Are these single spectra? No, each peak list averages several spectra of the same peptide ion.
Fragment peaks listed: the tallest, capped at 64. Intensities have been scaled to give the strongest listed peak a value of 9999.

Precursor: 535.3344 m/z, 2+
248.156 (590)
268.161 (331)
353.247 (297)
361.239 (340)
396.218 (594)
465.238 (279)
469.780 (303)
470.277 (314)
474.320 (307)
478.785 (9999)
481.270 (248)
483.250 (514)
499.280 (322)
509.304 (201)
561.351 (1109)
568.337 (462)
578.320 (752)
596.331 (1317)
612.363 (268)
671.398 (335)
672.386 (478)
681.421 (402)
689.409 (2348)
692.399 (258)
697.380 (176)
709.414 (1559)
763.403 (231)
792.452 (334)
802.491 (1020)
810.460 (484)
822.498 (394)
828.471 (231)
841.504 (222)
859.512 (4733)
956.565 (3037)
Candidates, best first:
1. IPGIQSLITK (almost certain, 99%)
Calculated monoisotopic mass: 1068.6543 Da | Share of listed intensity explained: 91% | Backbone bonds with an ion: 8 of 9
Annotated peaks:
y9++	478.785
y8	859.512
y9	956.565
y6	689.409
b7	709.414
b6	596.331
y5	561.351
y7	802.491
b6-H2O	578.320
internal PGIQ	396.218
y2	248.156
internal PGIQS	483.250
y6-NH3	672.386
a6	568.337
a7	681.421
b8	822.498
y3	361.239
y6-H2O	671.398
b3	268.161
y9-H2O++ iso1	470.277
y4	474.320
y9-H2O++	469.780
y8-H2O	841.504
b5	509.304

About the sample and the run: Derived from Zea mays. Fragmentation = CID.